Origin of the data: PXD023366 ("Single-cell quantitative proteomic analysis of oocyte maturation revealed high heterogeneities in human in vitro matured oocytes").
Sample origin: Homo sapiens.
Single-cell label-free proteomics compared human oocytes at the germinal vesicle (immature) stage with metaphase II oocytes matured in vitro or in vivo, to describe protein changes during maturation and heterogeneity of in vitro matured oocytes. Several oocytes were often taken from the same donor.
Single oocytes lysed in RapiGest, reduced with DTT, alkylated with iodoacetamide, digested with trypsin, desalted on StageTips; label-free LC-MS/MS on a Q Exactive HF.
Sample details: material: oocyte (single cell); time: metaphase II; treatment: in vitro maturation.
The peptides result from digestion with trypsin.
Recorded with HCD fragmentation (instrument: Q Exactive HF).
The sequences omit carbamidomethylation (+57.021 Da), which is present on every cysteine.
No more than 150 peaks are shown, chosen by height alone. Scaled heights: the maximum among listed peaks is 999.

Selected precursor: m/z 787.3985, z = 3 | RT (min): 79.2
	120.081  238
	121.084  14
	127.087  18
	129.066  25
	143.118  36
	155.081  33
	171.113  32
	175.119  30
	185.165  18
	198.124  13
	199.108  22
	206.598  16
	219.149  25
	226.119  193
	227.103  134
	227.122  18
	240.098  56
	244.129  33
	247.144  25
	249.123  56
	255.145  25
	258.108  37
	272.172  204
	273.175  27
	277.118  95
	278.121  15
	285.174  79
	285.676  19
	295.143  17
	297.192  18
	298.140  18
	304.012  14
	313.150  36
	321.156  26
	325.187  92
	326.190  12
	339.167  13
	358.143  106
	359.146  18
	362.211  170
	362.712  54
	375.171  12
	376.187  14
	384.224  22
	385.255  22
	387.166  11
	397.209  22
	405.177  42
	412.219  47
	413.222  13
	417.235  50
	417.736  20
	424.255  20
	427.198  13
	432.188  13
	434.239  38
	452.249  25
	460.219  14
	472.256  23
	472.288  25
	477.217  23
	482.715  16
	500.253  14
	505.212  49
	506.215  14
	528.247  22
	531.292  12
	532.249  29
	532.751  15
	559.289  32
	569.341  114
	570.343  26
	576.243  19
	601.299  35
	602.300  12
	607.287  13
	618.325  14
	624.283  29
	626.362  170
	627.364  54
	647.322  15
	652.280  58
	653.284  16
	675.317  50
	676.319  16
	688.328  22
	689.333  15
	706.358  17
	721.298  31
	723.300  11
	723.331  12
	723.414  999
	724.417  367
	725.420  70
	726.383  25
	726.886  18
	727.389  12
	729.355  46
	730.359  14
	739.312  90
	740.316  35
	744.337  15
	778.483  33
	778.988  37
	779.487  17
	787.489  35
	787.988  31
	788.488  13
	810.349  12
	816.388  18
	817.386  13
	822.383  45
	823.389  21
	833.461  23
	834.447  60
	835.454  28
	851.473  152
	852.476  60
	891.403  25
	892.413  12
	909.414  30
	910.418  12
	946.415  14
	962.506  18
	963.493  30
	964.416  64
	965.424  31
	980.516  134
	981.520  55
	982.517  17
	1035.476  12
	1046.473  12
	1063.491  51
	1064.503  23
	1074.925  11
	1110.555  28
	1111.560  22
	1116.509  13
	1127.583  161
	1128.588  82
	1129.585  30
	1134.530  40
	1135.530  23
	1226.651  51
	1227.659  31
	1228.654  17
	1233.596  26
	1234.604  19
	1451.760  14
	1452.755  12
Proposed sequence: VAPEMFFSPQVFEQPGPSIPR - secure, 99%
Theoretical neutral mass: 2359.1671 Da; Error: +2.8 ppm; Intensity explained: 85%; Bonds covered: 17 of 20; Protein match: Actin-like protein 8 (ACTL8, Q9H568); Position in protein: 254-274; Order taken from the database: V1-A2, P3-E4, P9-Q10
Explained peaks:
- 723.414: y7
- 724.417: y7 iso1
- 120.081: F immonium
- 272.172: y2
- 226.119: internal-PQ
- 362.211: y7 2+
- 626.362: y6
- 1127.583: y10
- 851.473: y8
- 227.103: internal-PE
- 980.516: y9
- 569.341: y5
- 358.143: internal-PEM
- 277.118: internal-FE
- 325.187: internal-PQV
- 739.312: internal-PEMFFS
- 1128.588: y10 iso1
- 285.174: y5 2+
- 725.420: y7 iso2
- 852.476: y8 iso1
- 834.447: y8-NH3
- 652.280: internal-PEMFF
- 240.098: internal-EQ-H2O
- 249.123: internal-FE-CO
- 981.520: y9 iso1
- 362.712: y7 2+ iso1
- 627.364: y6 iso1
- 1226.651: y11
- 417.235: y8-H2O 2+
- 675.317: b6
- 505.212: internal-PEMF
- 412.219: internal-SPQV
- 729.355: internal-PQVFEQ
- 822.383: b7
- 405.177: internal-FEQ
- 1134.530: b10
- 258.108: internal-EQ
- 143.118: a2
- 313.150: internal-SPQ
- 601.299: internal-PQVFE
- 740.316: internal-PEMFFS iso1
- 155.081: internal-PG
- 171.113: b2
- 1227.659: y11 iso1
- 909.414: b8
- 963.493: y9-NH3
- 1129.585: y10 iso2
- 175.119: y1
- 835.454: y8-NH3 iso1
- 1110.555: y10-NH3
- 273.175: y2 iso1
- 1233.596: b11
- 570.343: y5 iso1
- 247.144: internal-VF
- 891.403: b8-H2O
- 726.383: y13 2+
- 472.288: y4
- 219.149: internal-VF-CO
- 255.145: y2-NH3
- 452.249: internal-PGPSI
- 1135.530: b10 iso1
- 833.461: y8-H2O
- 472.256: internal-PQVF
- 1111.560: y10-NH3 iso1
- 528.247: b5
- 397.209: b4
- 385.255: y3
- 199.108: internal-PE-CO
- 823.389: b7 iso1
- 417.736: y8-H2O 2+ iso1
- 1234.604: b11 iso1
- 285.676: y5 2+ iso1
- 127.087: internal-PG-CO
- 359.146: internal-PEM iso1
- 726.886: y13 2+ iso1
- 298.140: internal-APE
- 227.122: internal-PQ iso1
- 962.506: y9-H2O
- 295.143: internal-FF
- 982.517: y9 iso2
- 1228.654: y11 iso2
- 653.284: internal-PEMFF iso1
- 676.319: b6 iso1
- 278.121: internal-FE iso1
- 647.322: a6
- 460.219: internal-FSPQ
- 121.084: F immonium iso1
- 506.215: internal-PEMF iso1
- 730.359: internal-PQVFEQ iso1
- 376.187: internal-VFE
- 1451.760: y13
- 500.253: a5
- 413.222: internal-SPQV iso1
- 339.167: internal-PGPS
- 1116.509: b10-H2O
- 198.124: internal-PQ-CO
- 1452.755: y13 iso1
- 910.418: b8 iso1
- 326.190: internal-PQV iso1
- 892.413: b8-H2O iso1
- 727.389: y13 2+ iso2
- 602.300: internal-PQVFE iso1
- 387.166: internal-FEQ-H2O